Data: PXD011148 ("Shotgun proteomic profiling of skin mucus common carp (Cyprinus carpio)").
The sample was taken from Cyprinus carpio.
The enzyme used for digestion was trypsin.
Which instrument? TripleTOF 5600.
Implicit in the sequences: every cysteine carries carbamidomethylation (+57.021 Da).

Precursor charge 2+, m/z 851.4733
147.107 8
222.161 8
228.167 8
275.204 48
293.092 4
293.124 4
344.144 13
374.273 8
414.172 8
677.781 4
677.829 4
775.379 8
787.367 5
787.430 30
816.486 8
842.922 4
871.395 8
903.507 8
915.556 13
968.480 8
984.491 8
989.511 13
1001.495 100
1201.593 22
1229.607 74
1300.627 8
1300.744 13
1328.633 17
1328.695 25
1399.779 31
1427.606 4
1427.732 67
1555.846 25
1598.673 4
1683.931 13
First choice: VVSRTEDVDVEVVKK - confident
Modified residues: none | Monoisotopic mass: 1700.9309 Da | Bond coverage: 7 of 14 | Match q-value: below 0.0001
Peak identities: 275.204 [y2] | 344.144 [int. EDV] | 374.273 [y3] | 816.486 [y7] | 915.556 [y8] | 1001.495 [b9] | 1229.607 [b11] | 1328.695 [b12] | 1427.732 [b13] | 1555.846 [b14]